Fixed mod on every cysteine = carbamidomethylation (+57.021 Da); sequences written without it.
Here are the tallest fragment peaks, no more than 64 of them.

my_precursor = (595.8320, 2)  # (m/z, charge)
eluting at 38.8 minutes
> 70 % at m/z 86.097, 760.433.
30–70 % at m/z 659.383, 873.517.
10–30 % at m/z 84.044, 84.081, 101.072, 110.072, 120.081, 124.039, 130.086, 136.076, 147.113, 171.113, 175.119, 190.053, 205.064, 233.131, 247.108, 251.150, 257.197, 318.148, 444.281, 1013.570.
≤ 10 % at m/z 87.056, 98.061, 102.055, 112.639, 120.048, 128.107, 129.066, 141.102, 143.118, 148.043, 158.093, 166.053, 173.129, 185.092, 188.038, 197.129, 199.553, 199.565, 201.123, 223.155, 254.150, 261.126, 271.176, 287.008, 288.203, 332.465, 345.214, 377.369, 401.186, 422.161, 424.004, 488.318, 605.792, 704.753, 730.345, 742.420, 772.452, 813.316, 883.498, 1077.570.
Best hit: IGM(+15.99)LTGNTVIR (prob. 99%)
Intensity explained: 59% | Cleavages seen: 8 of 10 | Measured neutral mass: 1189.649 Da
Interpreted peaks: immonium L/I (86.097), immonium N (87.056), a2 (143.118), y1-NH3 (158.093), b2 (171.113), int TV-CO (173.129), y1 (175.119), int TV (201.123), int GM(+15.99) (205.064), int M(+15.99)L-CO (233.131), b3-CH4SO (254.150), int M(+15.99)L (261.126), y2-NH3 (271.176), y2 (288.203), b3 (318.148), y4 (488.318), y6 (659.383), y7-H2O (742.420), y7 (760.433), y8 (873.517), y10-CH4SO (1013.570), y10 (1077.570)

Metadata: Sample source (organism): Schistosoma mansoni. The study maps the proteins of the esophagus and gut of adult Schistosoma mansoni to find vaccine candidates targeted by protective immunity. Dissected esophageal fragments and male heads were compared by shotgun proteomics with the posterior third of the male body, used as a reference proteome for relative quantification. Proteins were cut into peptides with trypsin.